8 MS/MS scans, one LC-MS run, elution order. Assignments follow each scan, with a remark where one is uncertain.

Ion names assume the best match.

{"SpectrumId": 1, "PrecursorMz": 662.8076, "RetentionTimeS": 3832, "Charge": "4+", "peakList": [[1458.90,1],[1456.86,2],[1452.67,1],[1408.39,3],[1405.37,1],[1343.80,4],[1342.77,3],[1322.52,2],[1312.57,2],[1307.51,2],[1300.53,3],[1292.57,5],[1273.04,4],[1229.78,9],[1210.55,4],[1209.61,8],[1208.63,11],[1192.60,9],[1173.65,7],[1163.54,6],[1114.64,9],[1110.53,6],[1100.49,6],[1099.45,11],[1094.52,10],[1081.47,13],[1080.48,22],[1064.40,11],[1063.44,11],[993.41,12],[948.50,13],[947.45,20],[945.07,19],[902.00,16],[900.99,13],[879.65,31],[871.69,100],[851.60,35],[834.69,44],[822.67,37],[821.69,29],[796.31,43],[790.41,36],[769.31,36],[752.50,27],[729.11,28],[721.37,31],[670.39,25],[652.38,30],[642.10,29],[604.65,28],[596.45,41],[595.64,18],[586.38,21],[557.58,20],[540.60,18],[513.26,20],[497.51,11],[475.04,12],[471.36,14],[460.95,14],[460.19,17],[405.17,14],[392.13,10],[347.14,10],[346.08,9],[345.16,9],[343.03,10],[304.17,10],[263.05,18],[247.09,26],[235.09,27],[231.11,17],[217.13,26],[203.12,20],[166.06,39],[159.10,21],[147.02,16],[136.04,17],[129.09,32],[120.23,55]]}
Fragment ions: y1 +K 147.02; y3 +EE 405.17; y3++ 203.12; y8 993.41; y8++ 497.51; y9 +S 1080.48; y11++ +MQ 670.39; y14++ +FNT 851.60; y15++ +V 900.99; y20+++ 796.31; b2 +FD 263.05; b8 947.45; b9 +F 1094.52; y1-H2O 129.09; b11-NH3 1292.57; a2 235.09; b10++ or y10++ 604.65; y21+++ or b21+++ 834.69; y10 or b10 1208.63; F immonium 120.23; W immonium 159.10; b8 M+1 948.50; y9 M+1 1081.47
Candidate: FDGWDKVVFNTMQSGQW[Dioxidation]GKEEK
Conf.: very low

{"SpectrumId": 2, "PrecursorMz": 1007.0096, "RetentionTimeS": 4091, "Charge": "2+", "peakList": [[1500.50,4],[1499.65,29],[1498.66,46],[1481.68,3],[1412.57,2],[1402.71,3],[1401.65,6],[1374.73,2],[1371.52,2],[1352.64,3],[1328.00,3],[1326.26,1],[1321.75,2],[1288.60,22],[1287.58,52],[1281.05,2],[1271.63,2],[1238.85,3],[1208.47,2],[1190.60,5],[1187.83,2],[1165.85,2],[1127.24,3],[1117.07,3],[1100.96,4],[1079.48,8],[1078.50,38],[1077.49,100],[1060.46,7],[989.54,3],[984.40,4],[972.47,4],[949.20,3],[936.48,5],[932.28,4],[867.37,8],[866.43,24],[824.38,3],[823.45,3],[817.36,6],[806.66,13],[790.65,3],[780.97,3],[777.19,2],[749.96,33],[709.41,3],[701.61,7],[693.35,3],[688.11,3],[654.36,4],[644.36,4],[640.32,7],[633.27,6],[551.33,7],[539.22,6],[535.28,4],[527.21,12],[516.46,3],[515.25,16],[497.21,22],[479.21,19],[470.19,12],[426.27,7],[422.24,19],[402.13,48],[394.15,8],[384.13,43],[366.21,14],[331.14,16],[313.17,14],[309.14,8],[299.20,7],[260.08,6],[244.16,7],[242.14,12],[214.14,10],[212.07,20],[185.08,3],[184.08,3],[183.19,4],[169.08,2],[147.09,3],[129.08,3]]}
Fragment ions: y1 +K 147.09; y4 +CYN 527.21; y5 +I 640.32; y7 +PE 866.43; y9 +PN 1077.49; y9++ 539.22; y10 +I 1190.60; y11 +P 1287.58; y11++ 644.36; y12 +N 1401.65; y13 +P 1498.66; y13++ 749.96; y14++ +L 806.66; b3 +STA 260.08; b4 +A 331.14; b5 +A 402.13; b6 +L 515.25; b9 +PNP 823.45; b10 +I 936.48; y1-H2O 129.08; y2-NH3 244.16; y9-NH3 1060.46; y13-NH3 1481.68; b3-H2O 242.14; b4-H2O 313.17; b5-H2O 384.13; b6-H2O 497.21; b8-NH3 709.41; y7 M+1 867.37; y9 M+1 1078.50; y11 M+1 1288.60; y12 M+1 1402.71; y13 M+1 1499.65
Candidate: STAAALPNPIPNPEICYNK
Conf.: fairly high

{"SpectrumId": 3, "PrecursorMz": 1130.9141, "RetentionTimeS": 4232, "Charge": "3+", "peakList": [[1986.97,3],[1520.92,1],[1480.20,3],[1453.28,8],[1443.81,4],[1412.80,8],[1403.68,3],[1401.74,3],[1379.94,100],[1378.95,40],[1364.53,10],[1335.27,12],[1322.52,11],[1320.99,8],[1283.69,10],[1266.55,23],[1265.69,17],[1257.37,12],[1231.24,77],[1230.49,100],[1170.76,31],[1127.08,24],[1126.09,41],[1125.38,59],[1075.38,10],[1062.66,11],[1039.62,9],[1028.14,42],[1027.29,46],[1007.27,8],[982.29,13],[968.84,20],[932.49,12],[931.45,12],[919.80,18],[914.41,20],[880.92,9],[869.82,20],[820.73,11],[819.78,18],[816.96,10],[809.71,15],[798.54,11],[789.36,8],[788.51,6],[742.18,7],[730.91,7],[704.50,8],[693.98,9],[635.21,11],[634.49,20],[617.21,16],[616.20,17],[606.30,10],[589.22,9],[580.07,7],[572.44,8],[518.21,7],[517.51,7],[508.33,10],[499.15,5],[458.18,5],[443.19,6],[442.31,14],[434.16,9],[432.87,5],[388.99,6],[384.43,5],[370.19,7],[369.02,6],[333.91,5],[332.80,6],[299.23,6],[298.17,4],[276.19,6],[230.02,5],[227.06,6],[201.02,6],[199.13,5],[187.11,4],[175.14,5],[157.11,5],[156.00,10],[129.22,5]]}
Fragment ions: y1 +R 175.14; y4 +PGI 442.31; y13 1412.80; y19++ 1027.29; y21++ +PV 1125.38; y23++ +PL 1230.49; y24++ +A 1265.69; y26++ +PE 1378.95; y26+++ 919.80; y27+++ +F 968.84; b2 +VT 201.02; b6 634.49; b9 +PEA 931.45; b6-H2O 616.20; b9-NH3 914.41; b15-NH3 1520.92; b23-H2O++ 1170.76; b27-H2O++ 1401.74; a6 606.30; y8 or y16++ 869.82; y4 M+1 443.19
Candidate: VTGTQFPEAPLPVPCNPNDVSHGYVTVKPGIR picked at isotope +1
Conf.: medium
Next best: VTGTQFPEAPLPVPCNPN[+0.9840]DVSHGYVTVKPGIR - very low

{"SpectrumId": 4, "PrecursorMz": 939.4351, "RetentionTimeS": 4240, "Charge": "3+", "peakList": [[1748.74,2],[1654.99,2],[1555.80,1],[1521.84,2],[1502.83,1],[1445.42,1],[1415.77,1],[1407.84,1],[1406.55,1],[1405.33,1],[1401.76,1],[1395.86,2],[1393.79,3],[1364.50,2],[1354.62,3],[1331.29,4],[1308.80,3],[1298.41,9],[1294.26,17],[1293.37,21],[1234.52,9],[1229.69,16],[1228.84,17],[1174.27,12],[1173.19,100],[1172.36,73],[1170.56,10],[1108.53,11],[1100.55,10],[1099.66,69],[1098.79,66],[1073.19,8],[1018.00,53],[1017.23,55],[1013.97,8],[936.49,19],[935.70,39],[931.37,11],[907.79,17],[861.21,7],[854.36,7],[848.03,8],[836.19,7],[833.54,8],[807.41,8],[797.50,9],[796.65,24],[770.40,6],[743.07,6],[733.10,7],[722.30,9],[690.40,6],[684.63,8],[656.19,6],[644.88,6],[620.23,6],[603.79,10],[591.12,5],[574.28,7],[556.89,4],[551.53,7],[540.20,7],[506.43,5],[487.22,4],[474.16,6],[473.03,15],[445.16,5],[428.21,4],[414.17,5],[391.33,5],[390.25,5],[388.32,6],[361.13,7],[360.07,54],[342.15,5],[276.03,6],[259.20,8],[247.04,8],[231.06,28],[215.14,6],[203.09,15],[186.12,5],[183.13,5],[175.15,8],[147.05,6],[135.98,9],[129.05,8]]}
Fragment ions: y1 +R 175.15; y6 690.40; y8 +GN 861.21; y14++ 796.65; y16++ +YD 935.70; y17++ +Y 1017.23; y18++ +Y 1098.79; y19++ +F 1172.36; y20++ +I 1228.84; y21++ +E 1293.37; b2 +TE 231.06; b3 +E 360.07; b4 +I 473.03; b5 +F 620.23; y3-NH3 390.25; b3-H2O 342.15; a2 203.09; a4 445.16; Y immonium 135.98; b3 M+1 361.13; b4 M+1 474.16
Candidate: TEEIFYYYDTNTEREGNLGITMR picked at isotope +1
Conf.: fairly high

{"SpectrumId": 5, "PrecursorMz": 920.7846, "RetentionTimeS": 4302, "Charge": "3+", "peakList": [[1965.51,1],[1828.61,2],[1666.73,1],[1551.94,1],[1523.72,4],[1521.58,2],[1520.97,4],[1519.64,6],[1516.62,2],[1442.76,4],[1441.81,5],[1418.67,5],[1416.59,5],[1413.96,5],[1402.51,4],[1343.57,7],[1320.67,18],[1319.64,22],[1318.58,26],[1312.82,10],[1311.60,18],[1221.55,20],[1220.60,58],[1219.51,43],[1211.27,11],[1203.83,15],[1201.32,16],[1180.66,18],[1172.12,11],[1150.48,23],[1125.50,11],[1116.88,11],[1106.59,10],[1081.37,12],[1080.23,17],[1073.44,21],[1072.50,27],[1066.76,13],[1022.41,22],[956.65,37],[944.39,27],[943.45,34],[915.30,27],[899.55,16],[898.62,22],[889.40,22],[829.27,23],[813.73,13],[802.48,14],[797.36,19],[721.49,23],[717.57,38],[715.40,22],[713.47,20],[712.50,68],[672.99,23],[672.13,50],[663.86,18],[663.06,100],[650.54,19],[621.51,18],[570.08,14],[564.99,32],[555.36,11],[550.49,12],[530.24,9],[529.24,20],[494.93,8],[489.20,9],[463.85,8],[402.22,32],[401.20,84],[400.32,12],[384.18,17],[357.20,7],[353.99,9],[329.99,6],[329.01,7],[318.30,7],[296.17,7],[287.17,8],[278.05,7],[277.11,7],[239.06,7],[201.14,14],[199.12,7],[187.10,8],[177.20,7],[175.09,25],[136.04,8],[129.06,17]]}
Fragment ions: y1 +R 175.09; y3 +PE 401.20; y3++ 201.14; y4 +Q 529.24; y5 +W 715.40; y6 +N 829.27; y9 +FEN[Deamidated] 1220.60; y11 +VV 1418.67; y12 +T 1519.64; b3 +GFI 318.30; b7 797.36; b8++ +E 463.85; b10++ +DS 564.99; b11++ +L 621.51; b12++ +T 672.13; b13 +V 1441.81; b13++ 721.49; b19++ 1116.88; b20++ +Q 1180.66; y2-NH3 287.17; y3-NH3 384.18; b2-H2O 187.10; b12-H2O++ 663.06; b13-H2O++ 712.50; b14-NH3 1523.72; a2 177.20; y3 M+1 402.22; y4 M+1 530.24; y9 M+1 1221.55; b13 M+1 1442.76
Candidate: GFIKDVHEDSLTVVFEN[Deamidated]NWQPER
Conf.: low
Next best: GFIKDVHEDSLTVVFENNWQPER picked at isotope +1 - very low
Deamidation and a 13C precursor both add about 1 Da.

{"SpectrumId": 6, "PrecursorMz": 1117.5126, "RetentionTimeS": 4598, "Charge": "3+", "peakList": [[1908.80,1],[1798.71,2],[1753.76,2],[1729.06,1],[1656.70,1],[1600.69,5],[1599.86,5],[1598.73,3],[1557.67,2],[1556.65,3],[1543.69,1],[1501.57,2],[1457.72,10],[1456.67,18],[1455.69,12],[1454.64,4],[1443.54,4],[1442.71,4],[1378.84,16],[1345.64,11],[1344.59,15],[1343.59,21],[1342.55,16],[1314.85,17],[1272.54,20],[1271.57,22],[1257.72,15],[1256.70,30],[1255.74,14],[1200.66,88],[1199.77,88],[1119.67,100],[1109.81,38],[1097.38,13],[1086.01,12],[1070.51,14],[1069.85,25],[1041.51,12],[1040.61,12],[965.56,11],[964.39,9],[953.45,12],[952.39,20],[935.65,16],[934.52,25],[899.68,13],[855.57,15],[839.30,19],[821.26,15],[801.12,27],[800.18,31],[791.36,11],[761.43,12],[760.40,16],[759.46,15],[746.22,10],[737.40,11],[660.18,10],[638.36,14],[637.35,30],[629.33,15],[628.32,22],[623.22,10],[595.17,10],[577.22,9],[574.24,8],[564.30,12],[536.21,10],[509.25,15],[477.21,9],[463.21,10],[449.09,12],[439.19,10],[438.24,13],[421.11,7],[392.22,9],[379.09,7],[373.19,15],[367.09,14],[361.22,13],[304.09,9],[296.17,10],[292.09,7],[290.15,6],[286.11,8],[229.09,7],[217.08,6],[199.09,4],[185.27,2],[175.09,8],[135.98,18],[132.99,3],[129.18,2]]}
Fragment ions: y1 +R 175.09; y4 +GMN 477.21; y5 +S 564.30; y13 1501.57; y14 +P 1598.73; y14++ 800.18; y16 +AQ[Deamidated] 1798.71; y20++ 1069.85; y21+++ +P 746.22; y22++ +Y 1199.77; y23++ +I 1256.70; y25++ +ED 1378.84; y26++ +Q 1442.71; b2 +SE 217.08; b3 +S 304.09; b5 +YQ 595.17; b7 +ED 839.30; b8 +I 952.39; y15-H2O++ 855.57; y21-H2O++ 1109.81; b2-H2O 199.09; b3-H2O 286.11; b4-H2O 449.09; b5-H2O 577.22; b7-H2O 821.26; b8-H2O 934.52; b9-H2O 1097.38; Y immonium 135.98; b8 M+1 953.45
Candidate: SESYQEDIYPPTAAAQ[Deamidated]PSLTAHEWLSGMNR
Conf.: fairly high
Next best: SESYQEDIYPPTAAAQPSLTAHEWLSGMN[Deamidated]R - very low
Too few site-determining ions to place the modification firmly.

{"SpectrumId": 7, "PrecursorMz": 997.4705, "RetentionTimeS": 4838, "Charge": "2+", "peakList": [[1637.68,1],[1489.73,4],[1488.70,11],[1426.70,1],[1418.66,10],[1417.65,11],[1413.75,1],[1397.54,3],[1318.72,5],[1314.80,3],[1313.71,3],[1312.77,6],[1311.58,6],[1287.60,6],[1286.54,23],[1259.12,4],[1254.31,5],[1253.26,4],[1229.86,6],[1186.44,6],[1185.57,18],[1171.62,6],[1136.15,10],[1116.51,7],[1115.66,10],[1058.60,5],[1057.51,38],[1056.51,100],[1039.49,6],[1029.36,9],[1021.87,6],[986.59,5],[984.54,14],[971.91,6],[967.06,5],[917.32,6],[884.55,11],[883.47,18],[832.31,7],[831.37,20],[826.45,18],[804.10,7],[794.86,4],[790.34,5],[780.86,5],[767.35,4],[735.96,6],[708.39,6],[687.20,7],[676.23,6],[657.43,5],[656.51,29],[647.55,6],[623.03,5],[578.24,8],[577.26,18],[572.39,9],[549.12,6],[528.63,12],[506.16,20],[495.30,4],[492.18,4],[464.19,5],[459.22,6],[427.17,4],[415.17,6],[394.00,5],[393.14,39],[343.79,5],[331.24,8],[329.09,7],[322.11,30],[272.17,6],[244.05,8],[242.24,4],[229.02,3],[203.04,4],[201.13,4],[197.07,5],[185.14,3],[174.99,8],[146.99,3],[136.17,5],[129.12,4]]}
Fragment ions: y1 +R 174.99; y3 +GV 331.24; y4 +Q 459.22; y5 +L 572.39; y8 +GSD 831.37; y11 +PGA 1056.51; y11++ 528.63; y12 +E 1185.57; y13 +T 1286.54; y14 +M 1417.65; y15 +A 1488.70; b3 +C[+47.9847]IG 322.11; b4 +A 393.14; b5 +I 506.16; b6 +A 577.26; b7 +M 708.39; y11-NH3 1039.49; b4 M+1 394.00; b6 M+1 578.24; y8 M+1 832.31; y11 M+1 1057.51; y12 M+1 1186.44; y13 M+1 1287.60; y14 M+1 1418.66; y15 M+1 1489.73
Candidate: C[+47.9847]IGAIAMTEPGAGSDLQGVR
Conf.: very low

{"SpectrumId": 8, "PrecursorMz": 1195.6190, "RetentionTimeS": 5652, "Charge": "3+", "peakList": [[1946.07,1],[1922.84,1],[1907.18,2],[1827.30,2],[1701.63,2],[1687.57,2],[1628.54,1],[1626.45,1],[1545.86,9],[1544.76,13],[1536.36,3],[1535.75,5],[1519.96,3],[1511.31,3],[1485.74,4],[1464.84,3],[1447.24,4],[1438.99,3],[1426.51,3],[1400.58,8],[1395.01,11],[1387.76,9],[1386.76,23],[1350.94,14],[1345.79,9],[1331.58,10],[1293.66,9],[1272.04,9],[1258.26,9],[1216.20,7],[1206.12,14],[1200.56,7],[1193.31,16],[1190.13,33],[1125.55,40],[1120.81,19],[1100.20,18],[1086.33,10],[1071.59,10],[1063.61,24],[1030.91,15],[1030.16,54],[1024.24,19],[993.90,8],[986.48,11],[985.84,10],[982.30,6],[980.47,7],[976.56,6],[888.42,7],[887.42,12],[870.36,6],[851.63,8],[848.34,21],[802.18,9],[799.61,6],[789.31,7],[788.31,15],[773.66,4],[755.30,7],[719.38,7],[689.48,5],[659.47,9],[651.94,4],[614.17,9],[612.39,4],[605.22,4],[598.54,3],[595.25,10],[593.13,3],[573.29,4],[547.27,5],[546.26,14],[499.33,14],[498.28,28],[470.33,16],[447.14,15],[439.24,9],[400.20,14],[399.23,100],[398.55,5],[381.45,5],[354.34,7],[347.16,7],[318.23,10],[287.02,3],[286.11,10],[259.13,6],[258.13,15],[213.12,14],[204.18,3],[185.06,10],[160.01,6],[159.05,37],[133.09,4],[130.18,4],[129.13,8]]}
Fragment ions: y2 +GK 204.18; y3 +N 318.23; y4 +E 447.14; y5 +V 546.26; y6 +L 659.47; y7 +E 788.31; y8 +V 887.42; y10 +AI 1071.59; y11 +E 1200.56; y13 +GE 1386.76; y14 +V 1485.74; y21++ 1120.81; y29++ 1544.76; y29+++ 1030.16; b2 +LV 213.12; b3 +W 399.23; b4 +V 498.28; b5 +P 595.25; b12 1345.79; b18++ 986.48; b20++ +EV 1100.20; b22++ +GE 1193.31; y1-H2O 129.13; y8-NH3 870.36; b16-H2O++ 848.34; b28-H2O++ 1511.31; a2 185.06; a4 470.33; W immonium 159.05; b3 M+1 400.20; y5 M+1 547.27; y7 M+1 789.31; y8 M+1 888.42; y13 M+1 1387.76
Candidate: LVWVPSSKN[Deamidated]GFEPASLKEEVGEEAIVELVENGK
Conf.: medium

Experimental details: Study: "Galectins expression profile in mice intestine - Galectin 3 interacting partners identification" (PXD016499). Material from Mus musculus was analysed. Experimental condition: strain: C57BL/6; material: jejunum enterocytes. Digestion of the proteins employed trypsin. The method of fragmentation was HCD. Expect fragment mass errors of up to 0.5 m/z.